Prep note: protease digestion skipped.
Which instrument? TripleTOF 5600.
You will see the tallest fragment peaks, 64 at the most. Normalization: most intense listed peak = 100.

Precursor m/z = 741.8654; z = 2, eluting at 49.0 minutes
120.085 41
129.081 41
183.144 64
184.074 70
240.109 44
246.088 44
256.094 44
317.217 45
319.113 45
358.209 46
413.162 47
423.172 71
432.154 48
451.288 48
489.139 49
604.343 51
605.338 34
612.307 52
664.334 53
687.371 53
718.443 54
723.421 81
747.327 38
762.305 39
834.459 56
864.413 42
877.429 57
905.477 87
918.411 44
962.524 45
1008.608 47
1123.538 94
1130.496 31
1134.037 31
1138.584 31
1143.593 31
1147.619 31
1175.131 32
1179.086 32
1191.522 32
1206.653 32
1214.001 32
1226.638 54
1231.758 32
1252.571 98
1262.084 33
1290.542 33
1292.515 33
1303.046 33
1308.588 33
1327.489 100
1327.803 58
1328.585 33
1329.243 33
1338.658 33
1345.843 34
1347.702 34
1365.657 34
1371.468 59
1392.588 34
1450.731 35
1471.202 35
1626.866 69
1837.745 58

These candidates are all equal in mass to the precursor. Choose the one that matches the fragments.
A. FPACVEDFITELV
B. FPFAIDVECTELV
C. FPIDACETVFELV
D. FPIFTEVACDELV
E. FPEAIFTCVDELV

FPIFTEVACDELV, listed as D. b and y ion matches: 4 for A, 3 for B, 4 for C, 7 for D and 3 for E.

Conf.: 99%
Matched peaks:
ion	m/z
y_8	877.429
b_3	358.209
b_7	834.459
b_8	905.477
b_10	1123.538
b_11	1252.571
b_12	1365.657
a_1	120.085